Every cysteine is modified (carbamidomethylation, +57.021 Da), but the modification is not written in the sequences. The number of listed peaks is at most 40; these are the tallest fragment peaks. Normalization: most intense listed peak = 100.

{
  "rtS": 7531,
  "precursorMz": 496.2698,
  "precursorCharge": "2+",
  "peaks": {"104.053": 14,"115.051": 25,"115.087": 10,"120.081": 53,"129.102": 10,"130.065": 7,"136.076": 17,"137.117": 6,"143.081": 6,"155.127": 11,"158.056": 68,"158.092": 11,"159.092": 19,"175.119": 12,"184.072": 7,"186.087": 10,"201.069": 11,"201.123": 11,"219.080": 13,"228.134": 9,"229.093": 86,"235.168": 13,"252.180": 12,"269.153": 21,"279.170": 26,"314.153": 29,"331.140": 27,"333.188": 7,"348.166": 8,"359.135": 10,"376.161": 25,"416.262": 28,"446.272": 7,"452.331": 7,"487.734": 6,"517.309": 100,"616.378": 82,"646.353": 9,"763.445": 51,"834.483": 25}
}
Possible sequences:
1. (+43.01)-NAFVTGIAR 99%
PTMs: carbamylation on the N-terminus
Chemical formula: C43H70N14O13
Calculated monoisotopic mass: 990.5247 Da
Intensity explained: 63%
Bond coverage: 6 of 8
Observed mass: 990.525 Da
Order taken from the database: G6-A8
Identified fragments:
y1 175.12
y4 416.26
y5 517.31
y6 616.38
y7 763.45
y8 834.48
b1 158.06
b2 229.09
b3 376.16
y1-NH3 158.09
b3-NH3 359.14
a3 348.17
int VT 201.12
immonium F 120.08

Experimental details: The biological material was derived from Homo sapiens. Conditions of this sample: material: cells; strain: 143B.TK- and its rho0 derivative (mixed); method: SILAC labelling, Q Exactive; silac mix: rho0 cells versus parental 143B.TK- cells. The digestion used trypsin. The technique used to fragment the peptides was HCD.